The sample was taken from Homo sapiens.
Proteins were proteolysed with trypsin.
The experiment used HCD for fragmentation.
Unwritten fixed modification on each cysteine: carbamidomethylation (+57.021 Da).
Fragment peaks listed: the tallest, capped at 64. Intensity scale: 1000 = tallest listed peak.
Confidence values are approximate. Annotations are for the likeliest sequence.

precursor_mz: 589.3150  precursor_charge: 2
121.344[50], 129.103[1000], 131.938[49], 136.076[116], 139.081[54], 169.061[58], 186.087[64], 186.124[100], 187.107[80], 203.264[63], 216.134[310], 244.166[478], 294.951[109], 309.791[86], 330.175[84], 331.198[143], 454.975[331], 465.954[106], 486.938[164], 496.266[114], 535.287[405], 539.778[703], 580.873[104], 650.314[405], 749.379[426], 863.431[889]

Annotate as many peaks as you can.
244.166 = y2, 331.198 = y3, 535.287 = y5, 650.314 = y6, 749.379 = y7, 863.431 = y8, 496.266 = y9 2+, 539.778 = y10 2+, 187.107 = b2, 129.103 = y1-H2O, 216.134 = int. SK, 330.175 = int. SKN

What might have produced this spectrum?
1. VSKNVDGFSPK - 99%

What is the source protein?
CCA tRNA nucleotidyltransferase 1, mitochondrial (TRNT1, Q96Q11), residues 281 to 291.

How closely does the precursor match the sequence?
The error is +1.3 ppm, given a calculated m/z of 589.3142.

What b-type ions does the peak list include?
b2.

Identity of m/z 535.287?
Ion y5 is the peak at m/z 535.287: the last 5 residues (GFSPK), charge 1+.